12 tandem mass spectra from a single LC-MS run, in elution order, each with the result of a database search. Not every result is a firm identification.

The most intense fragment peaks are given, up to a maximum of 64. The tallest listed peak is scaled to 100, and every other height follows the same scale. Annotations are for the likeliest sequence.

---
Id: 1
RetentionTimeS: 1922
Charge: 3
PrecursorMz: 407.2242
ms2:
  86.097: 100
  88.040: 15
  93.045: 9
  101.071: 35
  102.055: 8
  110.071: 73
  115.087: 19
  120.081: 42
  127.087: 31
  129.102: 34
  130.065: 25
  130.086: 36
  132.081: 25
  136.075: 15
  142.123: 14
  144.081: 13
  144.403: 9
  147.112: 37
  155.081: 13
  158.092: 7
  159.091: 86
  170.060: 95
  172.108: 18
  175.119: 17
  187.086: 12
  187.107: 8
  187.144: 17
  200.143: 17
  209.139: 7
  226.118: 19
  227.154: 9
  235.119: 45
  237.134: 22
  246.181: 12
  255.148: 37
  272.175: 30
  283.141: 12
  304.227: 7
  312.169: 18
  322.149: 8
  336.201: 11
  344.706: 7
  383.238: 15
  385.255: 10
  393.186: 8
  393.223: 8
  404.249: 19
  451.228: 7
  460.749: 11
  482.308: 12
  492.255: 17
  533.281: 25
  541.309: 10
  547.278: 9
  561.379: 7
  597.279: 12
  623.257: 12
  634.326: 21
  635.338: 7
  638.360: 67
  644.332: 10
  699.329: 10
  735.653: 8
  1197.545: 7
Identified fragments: immonium L/I = 86.097, immonium Q = 101.071, immonium H = 110.071, y1-H2O = 129.102, y1-NH3 = 130.086, y1 = 147.112, immonium W = 159.091, y2 = 246.181, a2 = 272.175, int GPQ = 283.141, int PHS = 322.149, int PHSA = 393.186, y4 = 404.249, y9²⁺ = 460.749, int PHSAV = 492.255, y5 = 541.309, y6 = 638.360
Putative peptide: WLGPQPHSAVK
Confidence: confident, 99%
Precursor mass error: -0.1 ppm
Residues the ladder does not order: W1-L2, G3-Q5, S8-A9

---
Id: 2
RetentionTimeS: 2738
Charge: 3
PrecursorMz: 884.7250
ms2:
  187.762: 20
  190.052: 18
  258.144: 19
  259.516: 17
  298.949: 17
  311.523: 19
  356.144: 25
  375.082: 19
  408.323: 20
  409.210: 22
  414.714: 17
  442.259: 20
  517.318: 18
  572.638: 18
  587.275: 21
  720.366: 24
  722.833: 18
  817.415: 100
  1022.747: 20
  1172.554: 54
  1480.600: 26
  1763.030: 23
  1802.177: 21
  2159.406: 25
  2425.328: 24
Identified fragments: int ASV = 258.144, int PEE = 356.144, y9²⁺ = 409.210, y8 = 720.366, y9 = 817.415, y12 = 1172.554, b13 = 1480.600
Putative peptide: GLQREDFQDGSC(cam)SPEEPGSGSASVR
Confidence: tentative, 60%

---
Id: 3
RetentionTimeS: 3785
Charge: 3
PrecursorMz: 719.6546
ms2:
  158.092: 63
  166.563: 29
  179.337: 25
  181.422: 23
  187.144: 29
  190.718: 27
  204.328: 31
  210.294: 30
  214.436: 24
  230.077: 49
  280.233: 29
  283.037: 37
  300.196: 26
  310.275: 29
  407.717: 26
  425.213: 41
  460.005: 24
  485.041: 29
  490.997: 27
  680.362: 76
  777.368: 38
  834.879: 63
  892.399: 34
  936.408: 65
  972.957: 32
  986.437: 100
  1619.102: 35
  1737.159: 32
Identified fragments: a2 = 158.092, y3 = 425.213, y12²⁺ = 777.368, y13²⁺ = 834.879, y14²⁺ = 892.399, y16²⁺ = 986.437
Putative peptide: NATSDDTQEREIAWDSYR
Confidence: fairly confident, 90%
Precursor mass error: +0.6 ppm
Residues the ladder does not order: N1-A2, T3-S4, T7-D15, S16-R18

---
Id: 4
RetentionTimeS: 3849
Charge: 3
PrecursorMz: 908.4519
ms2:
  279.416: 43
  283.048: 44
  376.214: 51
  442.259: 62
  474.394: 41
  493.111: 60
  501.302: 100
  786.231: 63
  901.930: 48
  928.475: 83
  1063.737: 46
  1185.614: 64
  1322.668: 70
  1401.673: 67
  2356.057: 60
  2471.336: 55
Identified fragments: y5 = 501.302, y8 = 928.475, y11 = 1185.614, y12 = 1322.668, b14 = 1401.673
Putative peptide: ELAAHQSGHNSGVIHSGIYYTPGSLK
Confidence: tentative, 60%

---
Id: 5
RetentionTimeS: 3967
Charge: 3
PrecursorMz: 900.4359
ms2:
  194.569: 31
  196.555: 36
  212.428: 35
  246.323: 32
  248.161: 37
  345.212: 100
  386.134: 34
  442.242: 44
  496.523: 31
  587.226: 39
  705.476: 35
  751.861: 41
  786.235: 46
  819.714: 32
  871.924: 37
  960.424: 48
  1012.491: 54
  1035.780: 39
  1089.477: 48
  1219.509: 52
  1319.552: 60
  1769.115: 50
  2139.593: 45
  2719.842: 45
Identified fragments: y2 = 248.161, y3 = 345.212, y8 = 960.424, b9 = 1012.491, y11 = 1319.552
Putative peptide: TAINKEEPELAIATEENQDEEPTK
Confidence: fairly confident, 90%
Precursor mass error: +1.4 ppm
Residues the ladder does not order: T1-E9, L10-A13, T14-E16, N17-E21, T23-K24

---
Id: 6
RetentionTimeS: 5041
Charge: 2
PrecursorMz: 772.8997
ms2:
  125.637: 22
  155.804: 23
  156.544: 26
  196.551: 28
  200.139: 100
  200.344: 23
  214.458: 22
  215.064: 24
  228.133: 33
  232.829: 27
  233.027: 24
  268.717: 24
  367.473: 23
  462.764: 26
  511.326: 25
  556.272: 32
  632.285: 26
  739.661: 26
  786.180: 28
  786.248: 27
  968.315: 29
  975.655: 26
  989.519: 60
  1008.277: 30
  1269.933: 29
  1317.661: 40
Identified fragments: a2 = 200.139, b2 = 228.133, b5 = 556.272, y10 = 989.519, y13 = 1317.661
Putative peptide: NIDNVSLTDVANAAK
Confidence: tentative, 60%

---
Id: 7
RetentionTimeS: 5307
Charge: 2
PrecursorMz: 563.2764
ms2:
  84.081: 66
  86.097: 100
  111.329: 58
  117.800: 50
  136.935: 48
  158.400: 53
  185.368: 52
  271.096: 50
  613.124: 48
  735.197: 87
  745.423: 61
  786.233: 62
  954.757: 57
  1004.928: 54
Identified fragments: immonium K-NH3 = 84.081, y6 = 745.423
Putative peptide: GYC(cam)QDRAKK
Confidence: tentative, 60%

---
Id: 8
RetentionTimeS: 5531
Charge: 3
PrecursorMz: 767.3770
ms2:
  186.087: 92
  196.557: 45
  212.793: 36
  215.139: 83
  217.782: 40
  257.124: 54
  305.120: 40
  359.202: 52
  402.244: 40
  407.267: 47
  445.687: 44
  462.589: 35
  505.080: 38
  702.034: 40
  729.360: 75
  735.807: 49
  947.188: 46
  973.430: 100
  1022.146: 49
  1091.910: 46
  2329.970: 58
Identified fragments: b2 = 186.087, b3 = 257.124, y3 = 359.202, y7 = 729.360, y9 = 973.430
Putative peptide: GQAPPLVTTDFTVEDQGNASPR
Confidence: tentative, 60%

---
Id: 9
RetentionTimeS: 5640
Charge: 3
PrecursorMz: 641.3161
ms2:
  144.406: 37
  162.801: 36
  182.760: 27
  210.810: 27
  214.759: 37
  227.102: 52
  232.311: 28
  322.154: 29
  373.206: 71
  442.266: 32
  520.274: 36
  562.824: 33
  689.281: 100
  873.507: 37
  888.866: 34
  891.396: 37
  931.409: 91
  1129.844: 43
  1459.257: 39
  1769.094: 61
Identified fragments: y3 = 373.206, y4 = 520.274, b6 = 689.281, b8 = 931.409
Putative peptide: RSNESDLEVIQMFPEK
Confidence: fairly confident, 90%
Precursor mass error: +0.7 ppm
Residues the ladder does not order: R1-D6, L7-E8, V9-M12, P14-K16

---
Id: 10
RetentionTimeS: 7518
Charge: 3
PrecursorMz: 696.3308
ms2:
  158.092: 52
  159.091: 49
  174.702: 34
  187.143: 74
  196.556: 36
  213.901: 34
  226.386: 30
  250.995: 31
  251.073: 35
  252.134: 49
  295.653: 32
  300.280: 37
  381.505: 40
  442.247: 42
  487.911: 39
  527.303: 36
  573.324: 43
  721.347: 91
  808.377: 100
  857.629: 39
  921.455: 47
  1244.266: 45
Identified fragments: a2 = 158.092, y7 = 721.347, y8 = 808.377, y9 = 921.455
Putative peptide: NANGYFMPATVISGISDSSR
Confidence: tentative, 60%

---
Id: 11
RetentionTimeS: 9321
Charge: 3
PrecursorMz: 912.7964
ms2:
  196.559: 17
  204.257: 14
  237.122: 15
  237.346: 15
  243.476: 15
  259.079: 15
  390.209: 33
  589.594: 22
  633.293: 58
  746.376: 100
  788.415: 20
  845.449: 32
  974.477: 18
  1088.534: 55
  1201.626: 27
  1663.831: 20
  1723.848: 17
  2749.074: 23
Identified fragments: y3 = 390.209, y5 = 633.293, y6 = 746.376, y7 = 845.449, b9 = 974.477, y9 = 1088.534, y10 = 1201.626, y14 = 1663.831
Putative peptide: DAPITYEALVGLEYLDQVLNESQR
Confidence: fairly confident, 90%
Precursor mass error: +0.7 ppm
Residues the ladder does not order: D1-L9, G11-Y14, D16-Q17, N20-E21, S22-R24

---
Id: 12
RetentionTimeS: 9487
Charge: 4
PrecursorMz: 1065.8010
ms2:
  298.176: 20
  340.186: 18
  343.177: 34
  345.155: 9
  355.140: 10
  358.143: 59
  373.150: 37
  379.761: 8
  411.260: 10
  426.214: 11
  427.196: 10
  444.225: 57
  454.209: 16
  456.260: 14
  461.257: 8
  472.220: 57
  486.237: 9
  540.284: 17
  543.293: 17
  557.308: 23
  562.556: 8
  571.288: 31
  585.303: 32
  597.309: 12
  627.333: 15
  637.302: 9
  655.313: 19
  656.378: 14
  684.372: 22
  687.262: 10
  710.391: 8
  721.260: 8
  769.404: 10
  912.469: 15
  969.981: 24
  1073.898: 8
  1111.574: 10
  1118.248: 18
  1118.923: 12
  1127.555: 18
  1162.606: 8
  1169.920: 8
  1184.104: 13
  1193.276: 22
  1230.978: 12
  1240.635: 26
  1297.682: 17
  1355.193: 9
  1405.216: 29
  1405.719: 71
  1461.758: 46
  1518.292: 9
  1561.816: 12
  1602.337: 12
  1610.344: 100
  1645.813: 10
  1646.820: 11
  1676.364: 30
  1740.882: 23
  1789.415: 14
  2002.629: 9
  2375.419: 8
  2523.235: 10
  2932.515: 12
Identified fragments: int PSL = 298.176, int LPE = 340.186, int GWV = 343.177, int EGW-H2O = 355.140, int PEM = 358.143, int EGW = 373.150, int PSLI = 411.260, a4 = 444.225, b4-H2O = 454.209, int GWVL = 456.260, b4 = 472.220, a5 = 543.293, b5 = 571.288, y5 = 597.309, int PSLITD = 627.333, int PEMPSL = 655.313, a6 = 656.378, b6 = 684.372, y6 = 710.391, y14²⁺ = 912.469, y15²⁺ = 969.981, y27³⁺ = 1073.898, y18²⁺ = 1127.555, y19²⁺ = 1184.104, y20²⁺ = 1240.635, y23²⁺ = 1405.216, y23²⁺ isotope = 1405.719, y24²⁺ = 1461.758, y25²⁺ = 1518.292, y26²⁺ = 1561.816, y27²⁺ = 1610.344
Putative peptide: VEGWVLPEMPSLITDILISLDDRFLYFSNWLHGDIR
Confidence: fairly confident, 90%
Precursor mass error: -0.4 ppm
Residues the ladder does not order: V1-W4, P7-M9, T14-I16, S19-D21, R23-W30, H32-R36

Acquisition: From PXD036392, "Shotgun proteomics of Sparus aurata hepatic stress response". The material is from Sparus aurata. Sample conditions: material: liver; trial: overcrowding; time: 54 days. enzyme=trypsin. These spectra were measured on Q Exactive.